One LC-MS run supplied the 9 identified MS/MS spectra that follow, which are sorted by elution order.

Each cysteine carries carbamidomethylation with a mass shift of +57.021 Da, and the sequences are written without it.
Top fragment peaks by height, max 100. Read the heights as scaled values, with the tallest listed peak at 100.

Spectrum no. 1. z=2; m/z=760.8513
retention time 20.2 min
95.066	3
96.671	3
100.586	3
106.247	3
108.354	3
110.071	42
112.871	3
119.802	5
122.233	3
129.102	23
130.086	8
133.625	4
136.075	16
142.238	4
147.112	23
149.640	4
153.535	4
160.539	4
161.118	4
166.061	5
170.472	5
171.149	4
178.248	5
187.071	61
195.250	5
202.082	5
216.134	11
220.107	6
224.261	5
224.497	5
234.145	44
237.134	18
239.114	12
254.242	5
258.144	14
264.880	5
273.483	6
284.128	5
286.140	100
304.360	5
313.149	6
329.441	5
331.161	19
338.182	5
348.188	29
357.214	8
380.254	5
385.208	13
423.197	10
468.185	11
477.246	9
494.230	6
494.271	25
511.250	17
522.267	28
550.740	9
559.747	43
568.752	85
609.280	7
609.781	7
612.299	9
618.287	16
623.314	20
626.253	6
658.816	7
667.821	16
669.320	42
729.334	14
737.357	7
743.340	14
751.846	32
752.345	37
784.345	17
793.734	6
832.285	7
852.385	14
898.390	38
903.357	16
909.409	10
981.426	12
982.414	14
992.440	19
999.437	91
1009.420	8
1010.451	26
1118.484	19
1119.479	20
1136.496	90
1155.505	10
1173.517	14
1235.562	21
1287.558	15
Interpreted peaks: y1 +K = 147.112, y2 +S = 234.145, y3 +N = 348.188, y4 +Y = 511.250, y5 +T = 612.299, y6 +G = 669.320, y7 +D = 784.345, y8 +N = 898.390, y9 +T = 999.437, y10 +H = 1136.496, y10^2 = 568.752, y11 +V = 1235.562, y11^2 = 618.287, y12^2 +V = 667.821, b2 +GE = 187.071, b3 +V = 286.140, b4 +V = 385.208, b5 +H = 522.267, b6 +T = 623.314, b7 +N = 737.357, b8 +D = 852.385, b9 +G = 909.409, b10 +T = 1010.451, b11 +Y = 1173.517, b12 +N = 1287.558, y1-18 = 129.102, y1-17 = 130.086, y2-18 = 216.134, y3-17 = 331.161, y9-18 = 981.426, y9-17 = 982.414, y10-18 = 1118.484, y10-17 = 1119.479, y10-18^2 = 559.747, y11-18^2 = 609.280, y12-18^2 = 658.816, b10-18 = 992.440, b11-18 = 1155.505, a3 = 258.144, a4 = 357.214, a5 = 494.271, parent-18^2 = 751.846, parent-17^2 = 752.345, internal NS = 202.082, internal VH = 237.134, internal HT = 239.114, internal VHT = 338.182, internal HTND = 468.185, Imm-H = 110.071, Imm-Y = 136.075, y11-18^2 isotope = 609.781
Sequences that fit: {"GEVVHTNDGTYNSK": "99%"}
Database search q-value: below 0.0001

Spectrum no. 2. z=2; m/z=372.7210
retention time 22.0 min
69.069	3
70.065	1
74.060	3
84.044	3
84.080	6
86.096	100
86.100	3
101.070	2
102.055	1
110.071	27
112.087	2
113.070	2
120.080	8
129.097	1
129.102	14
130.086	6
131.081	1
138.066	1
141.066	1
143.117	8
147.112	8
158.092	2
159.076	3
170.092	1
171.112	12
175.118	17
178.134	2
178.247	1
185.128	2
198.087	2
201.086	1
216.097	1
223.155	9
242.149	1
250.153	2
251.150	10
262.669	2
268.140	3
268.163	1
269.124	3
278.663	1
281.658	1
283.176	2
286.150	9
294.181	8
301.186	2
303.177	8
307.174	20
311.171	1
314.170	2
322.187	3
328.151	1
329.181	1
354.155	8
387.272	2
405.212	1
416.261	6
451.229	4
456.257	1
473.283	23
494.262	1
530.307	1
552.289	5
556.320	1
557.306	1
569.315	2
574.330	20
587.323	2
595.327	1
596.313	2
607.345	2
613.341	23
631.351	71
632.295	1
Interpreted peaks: y1 +R = 175.118, y2 +Q = 303.177, y3 +I = 416.261, y4 +G = 473.283, y5 +T = 574.330, y6 +G = 631.351, b2 +IG = 171.112, b4 +TG = 329.181, y1-17 = 158.092, y2-17 = 286.150, y4-17 = 456.257, y5-18 = 556.320, y5-17 = 557.306, y5-18^2 = 278.663, y6-18 = 613.341, y6-18^2 = 307.174, b4-18 = 311.171, a2 = 143.117, a4 = 301.186, internal GT-28 = 131.081, internal GT-18 = 141.066, internal GT = 159.076, internal GTG-18 = 198.087, internal GTG = 216.097, internal IQ = 242.149, Imm-T = 74.060, Imm-Q-17 = 84.044, Imm-L/I = 86.096, Imm-Q = 101.070, Imm-R-17 = 112.087
Sequences that fit: {"IGTGIQR": "99%"}
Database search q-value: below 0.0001

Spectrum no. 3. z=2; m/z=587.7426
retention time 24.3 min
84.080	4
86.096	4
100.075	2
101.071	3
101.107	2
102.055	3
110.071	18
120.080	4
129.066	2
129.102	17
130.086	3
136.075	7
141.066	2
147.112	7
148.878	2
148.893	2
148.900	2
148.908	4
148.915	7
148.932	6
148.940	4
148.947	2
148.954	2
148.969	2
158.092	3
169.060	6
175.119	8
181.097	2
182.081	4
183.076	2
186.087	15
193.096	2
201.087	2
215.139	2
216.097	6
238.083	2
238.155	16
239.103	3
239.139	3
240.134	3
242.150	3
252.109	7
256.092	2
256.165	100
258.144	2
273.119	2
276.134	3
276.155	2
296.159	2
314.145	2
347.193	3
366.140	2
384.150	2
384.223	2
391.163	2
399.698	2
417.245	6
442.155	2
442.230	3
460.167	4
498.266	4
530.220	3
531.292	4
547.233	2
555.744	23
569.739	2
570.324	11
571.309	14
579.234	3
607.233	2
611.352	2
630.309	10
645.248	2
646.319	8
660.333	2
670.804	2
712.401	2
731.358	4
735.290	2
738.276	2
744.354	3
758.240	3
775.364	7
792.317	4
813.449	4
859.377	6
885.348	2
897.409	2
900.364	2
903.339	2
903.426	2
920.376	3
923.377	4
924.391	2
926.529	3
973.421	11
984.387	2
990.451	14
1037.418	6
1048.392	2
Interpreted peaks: y1 +R = 175.119, y3 +LE = 417.245, y7 = 923.377, y8 +N = 1037.418, b2 +HN = 252.109, b6 = 758.240, y1-17 = 158.092, y6-64 = 744.354, y7-64 = 859.377, y8-64 = 973.421, parent-64^2 = 555.744, parent-17^2 = 579.234, Imm-L/I = 86.096, Imm-E = 102.055, Imm-H = 110.071
Sequences that fit: {"HNDM(ox)EDLER": "90%"}
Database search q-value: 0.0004

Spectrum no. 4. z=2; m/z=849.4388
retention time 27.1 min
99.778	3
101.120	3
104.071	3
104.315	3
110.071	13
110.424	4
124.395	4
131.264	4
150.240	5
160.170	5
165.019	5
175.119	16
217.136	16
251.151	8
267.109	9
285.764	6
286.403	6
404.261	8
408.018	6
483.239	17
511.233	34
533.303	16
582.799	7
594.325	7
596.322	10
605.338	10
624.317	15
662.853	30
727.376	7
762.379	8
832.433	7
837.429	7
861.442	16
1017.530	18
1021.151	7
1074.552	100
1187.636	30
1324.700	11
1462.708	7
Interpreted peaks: y1 +R = 175.119, y3 +TK = 404.261, y4 +E = 533.303, y6 +ND = 762.379, y7 +V = 861.442, y9 +GV = 1017.530, y10 +G = 1074.552, y11 +L = 1187.636, y11^2 = 594.325, y12 +H = 1324.700, y12^2 = 662.853, y13^2 +E = 727.376, b4 = 511.233, b5 +L = 624.317, b8 +GGV = 837.429, a2 = 217.136, a4 = 483.239, a5 = 596.322, internal HL = 251.151, internal EH = 267.109, Imm-H = 110.071
Sequences that fit: {"MIEHLGGVVNDETKR": "99%"}
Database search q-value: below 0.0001

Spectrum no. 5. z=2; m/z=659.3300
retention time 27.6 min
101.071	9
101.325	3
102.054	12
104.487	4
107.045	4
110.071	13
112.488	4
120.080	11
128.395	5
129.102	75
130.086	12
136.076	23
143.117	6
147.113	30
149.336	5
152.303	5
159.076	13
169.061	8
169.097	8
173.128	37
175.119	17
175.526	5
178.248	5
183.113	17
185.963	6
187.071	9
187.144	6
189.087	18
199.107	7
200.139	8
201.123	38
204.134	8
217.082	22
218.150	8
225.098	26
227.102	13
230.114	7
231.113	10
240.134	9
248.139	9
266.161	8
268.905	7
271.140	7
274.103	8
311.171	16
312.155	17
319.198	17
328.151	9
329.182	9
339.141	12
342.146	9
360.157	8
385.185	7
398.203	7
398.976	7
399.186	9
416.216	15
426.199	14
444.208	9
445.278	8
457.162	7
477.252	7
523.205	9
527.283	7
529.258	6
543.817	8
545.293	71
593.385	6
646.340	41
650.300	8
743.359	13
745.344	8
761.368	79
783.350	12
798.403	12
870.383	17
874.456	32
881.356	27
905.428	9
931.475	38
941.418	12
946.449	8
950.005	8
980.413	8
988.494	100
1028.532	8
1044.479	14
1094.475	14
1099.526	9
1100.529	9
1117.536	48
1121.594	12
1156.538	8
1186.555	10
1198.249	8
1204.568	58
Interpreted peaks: y1 +K = 147.113, y2 +A = 218.150, y3 +T = 319.198, y5 +PE = 545.293, y6 +T = 646.340, y7 +D = 761.368, y8 +I = 874.456, y9 +G = 931.475, y10 +G = 988.494, y11 +E = 1117.536, y12 +S = 1204.568, b2 +IS = 201.123, b5 +EGG = 444.208, y1-18 = 129.102, y1-17 = 130.086, y2-18 = 200.139, y5-18 = 527.283, y7-18 = 743.359, y11-18 = 1099.526, y12-18 = 1186.555, b2-18 = 183.113, b3-18 = 312.155, b5-18 = 426.199, a2 = 173.128, a5 = 416.216, internal EG-28 = 159.076, internal EG-18 = 169.061, internal EG = 187.071, internal SE-28 = 189.087, internal TP = 199.107, internal SE = 217.082, internal PE = 227.102, internal SEG = 274.103, internal TPE = 328.151, internal PETA = 399.186, Imm-E = 102.054, y11-18 isotope = 1100.529
Sequences that fit: {"ISEGGIDTPETAK": "99%"}
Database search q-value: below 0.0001

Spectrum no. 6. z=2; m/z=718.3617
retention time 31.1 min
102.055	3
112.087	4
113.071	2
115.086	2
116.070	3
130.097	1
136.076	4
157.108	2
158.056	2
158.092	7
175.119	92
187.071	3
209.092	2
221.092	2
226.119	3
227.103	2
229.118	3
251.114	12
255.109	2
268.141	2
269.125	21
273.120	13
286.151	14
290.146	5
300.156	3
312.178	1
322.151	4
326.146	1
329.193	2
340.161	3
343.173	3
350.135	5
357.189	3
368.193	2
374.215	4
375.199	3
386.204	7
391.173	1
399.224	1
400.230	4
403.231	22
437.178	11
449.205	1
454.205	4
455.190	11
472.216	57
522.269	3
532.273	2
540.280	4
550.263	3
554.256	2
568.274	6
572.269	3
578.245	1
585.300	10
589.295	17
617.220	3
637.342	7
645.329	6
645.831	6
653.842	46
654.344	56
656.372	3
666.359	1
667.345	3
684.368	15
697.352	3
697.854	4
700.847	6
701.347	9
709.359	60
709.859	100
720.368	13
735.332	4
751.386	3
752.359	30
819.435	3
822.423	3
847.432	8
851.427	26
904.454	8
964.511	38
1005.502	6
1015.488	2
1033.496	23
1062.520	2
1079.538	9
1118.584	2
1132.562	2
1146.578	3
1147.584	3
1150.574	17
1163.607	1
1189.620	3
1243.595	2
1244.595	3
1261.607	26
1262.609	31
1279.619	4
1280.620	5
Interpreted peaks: y1 +R = 175.119, y2 +D = 290.146, y3 +I = 403.231, y4 +E = 532.273, y5 +G = 589.295, y6 +Y = 752.359, y7 +V = 851.427, y8 +I = 964.511, y9 +D = 1079.538, y10 +A = 1150.574, y11^2 +R = 653.842, b2 +ER = 286.151, b3 +A = 357.189, b4 +D = 472.216, b5 +I = 585.300, b6 +V = 684.368, b7 +Y = 847.432, b8 +G = 904.454, b9 +E = 1033.496, b10 +I = 1146.578, b11 +D = 1261.607, y1-18 = 157.108, y1-17 = 158.092, y2-17 = 273.120, y3-17 = 386.204, y5-17 = 572.269, y6-17 = 735.332, y9-17 = 1062.520, y10-18 = 1132.562, y11-17^2 = 645.329, b2-18 = 268.141, b2-17 = 269.125, b3-17 = 340.161, b4-18 = 454.205, b4-17 = 455.190, b5-17 = 568.274, b6-18 = 666.359, b6-17 = 667.345, b9-18 = 1015.488, b11-18 = 1243.595, a1 = 102.055, a3 = 329.193, a6 = 656.372, a7 = 819.435, a9 = 1005.502, a10 = 1118.584, parent-18^2 = 709.359, internal AD = 187.071, internal YG = 221.092, internal DI = 229.118, internal ADI = 300.156, internal RAD = 343.173, internal YGE = 350.135, internal ADIV = 399.224, internal VYGE = 449.205, Imm-R-17 = 112.087, Imm-Y = 136.076, y11-17^2 isotope = 645.831, y11^2 isotope = 654.344, parent-18^2 isotope = 709.859, b10 isotope = 1147.584, b11-18 isotope = 1244.595, b11 isotope = 1262.609
Sequences that fit: {"ERADIVYGEIDR": "99%"}
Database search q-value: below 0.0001
Protein: Phosphoserine aminotransferase (serC, A0A2D3L5L3)

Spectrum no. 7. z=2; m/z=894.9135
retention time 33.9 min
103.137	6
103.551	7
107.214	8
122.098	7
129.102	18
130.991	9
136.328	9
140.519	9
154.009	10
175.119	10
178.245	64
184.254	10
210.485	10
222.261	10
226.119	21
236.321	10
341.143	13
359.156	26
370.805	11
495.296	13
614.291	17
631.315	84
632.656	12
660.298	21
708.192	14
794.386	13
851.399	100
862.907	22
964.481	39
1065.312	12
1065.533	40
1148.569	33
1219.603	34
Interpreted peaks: y1 +R = 175.119, y6 = 631.315, y7 +Y = 794.386, y8 +G = 851.399, y9 +I = 964.481, y10 +T = 1065.533, b3 +DKD = 359.156, y6-17 = 614.291, y11-64 = 1148.569, y12-64 = 1219.603, b2-18 = 226.119, b3-18 = 341.143, b6-64 = 660.298
Sequences that fit: {"DKDFAM(ox)TIGYPGSTNR": "90%"}
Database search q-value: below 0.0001

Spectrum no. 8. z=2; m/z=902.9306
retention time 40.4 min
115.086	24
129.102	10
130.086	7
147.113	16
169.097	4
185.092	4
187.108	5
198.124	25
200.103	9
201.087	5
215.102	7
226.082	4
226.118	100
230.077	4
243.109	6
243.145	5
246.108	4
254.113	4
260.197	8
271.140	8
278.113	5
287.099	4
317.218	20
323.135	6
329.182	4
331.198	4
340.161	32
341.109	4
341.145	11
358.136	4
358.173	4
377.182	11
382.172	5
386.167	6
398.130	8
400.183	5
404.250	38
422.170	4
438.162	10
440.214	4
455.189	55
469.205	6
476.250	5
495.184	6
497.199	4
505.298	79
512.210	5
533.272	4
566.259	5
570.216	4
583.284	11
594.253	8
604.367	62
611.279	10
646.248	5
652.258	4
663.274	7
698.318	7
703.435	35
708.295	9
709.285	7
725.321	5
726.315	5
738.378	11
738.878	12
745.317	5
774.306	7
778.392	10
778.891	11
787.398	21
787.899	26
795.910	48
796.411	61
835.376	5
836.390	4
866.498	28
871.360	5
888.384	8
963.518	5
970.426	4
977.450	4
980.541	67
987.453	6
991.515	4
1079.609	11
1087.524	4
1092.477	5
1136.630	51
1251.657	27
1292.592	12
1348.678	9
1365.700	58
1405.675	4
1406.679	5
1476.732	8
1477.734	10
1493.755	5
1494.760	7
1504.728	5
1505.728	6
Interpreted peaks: y1 +K = 147.113, y3 +CD = 422.170, y5 +YL = 698.318, y6 +H = 835.376, y8 +AA = 977.450, y9 +D = 1092.477, y11 +SL = 1292.592, y12 +I = 1405.675, b2 +EA = 201.087, b4 +AQ = 400.183, y1-18 = 129.102, y1-17 = 130.086, b3-18 = 254.113, b4-18 = 382.172, y12 isotope = 1406.679
Sequences that fit: {"EAAQISLDAAHYLCDK": "90%"}
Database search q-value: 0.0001
Protein: Probable glycine dehydrogenase (decarboxylating) subunit 1 (gcvPA, A0A2G9IEW3)
Probably co-isolated: VDPQNDGVNYVVTSGLK (2+), giving b2 = 215.102, y2 = 260.197, y3 = 317.218, y4 = 404.250, b4 = 440.214, y5 = 505.298, y6 = 604.367, y7 = 703.435, y8 = 866.498, y9 = 980.541, y10 = 1079.609, y11 = 1136.630, y12 = 1251.657, y13 = 1365.700, y14 = 1493.755

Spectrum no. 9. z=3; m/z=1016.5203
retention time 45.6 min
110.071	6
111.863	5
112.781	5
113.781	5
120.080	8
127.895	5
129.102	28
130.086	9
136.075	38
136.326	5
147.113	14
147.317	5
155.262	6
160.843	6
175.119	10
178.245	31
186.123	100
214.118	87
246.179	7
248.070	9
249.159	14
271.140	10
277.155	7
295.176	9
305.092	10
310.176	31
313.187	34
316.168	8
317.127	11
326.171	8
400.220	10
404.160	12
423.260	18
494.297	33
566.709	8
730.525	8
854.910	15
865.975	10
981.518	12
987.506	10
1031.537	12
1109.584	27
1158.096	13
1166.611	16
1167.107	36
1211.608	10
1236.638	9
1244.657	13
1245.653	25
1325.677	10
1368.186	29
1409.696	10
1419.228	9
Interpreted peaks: y1 +K = 147.113, y2 +Y = 310.176, y3 +L = 423.260, y4 +A = 494.297, y15^2 = 865.975, y18^2 +TTE = 1031.537, y20^2 +GV = 1109.584, y21^2 +N = 1166.611, y23^2 +GV = 1244.657, y25^2 +SC = 1368.186, b2 +NV = 214.118, b3 +V = 313.187, b4 +S = 400.220, y1-18 = 129.102, y1-17 = 130.086, y21-17^2 = 1158.096, b3-18 = 295.176, a2 = 186.123, internal SC = 248.070, internal LY-28 = 249.159, internal GVN = 271.140, internal LY = 277.155, internal SCG = 305.092, internal CGV = 317.127, internal VSCG = 404.160, Imm-Y = 136.075, y21^2 isotope = 1167.107
Sequences that fit: {"NVVSCGVNGVTTELNRPINEDATIALYK": "90%"}
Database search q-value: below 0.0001
Protein: Threonine--tRNA ligase (thrS, A0A0S3UHV0)

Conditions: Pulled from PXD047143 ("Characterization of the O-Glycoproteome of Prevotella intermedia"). This one is from Prevotella intermedia ATCC 25611 = DSM 20706. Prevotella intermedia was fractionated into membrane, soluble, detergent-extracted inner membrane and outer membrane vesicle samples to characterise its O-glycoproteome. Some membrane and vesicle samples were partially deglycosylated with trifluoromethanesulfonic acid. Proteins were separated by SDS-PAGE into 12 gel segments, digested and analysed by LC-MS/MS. Recorded for this sample: strain: ATCC 25611. Protease used: trypsin. Instrument of acquisition: Orbitrap Fusion Lumos.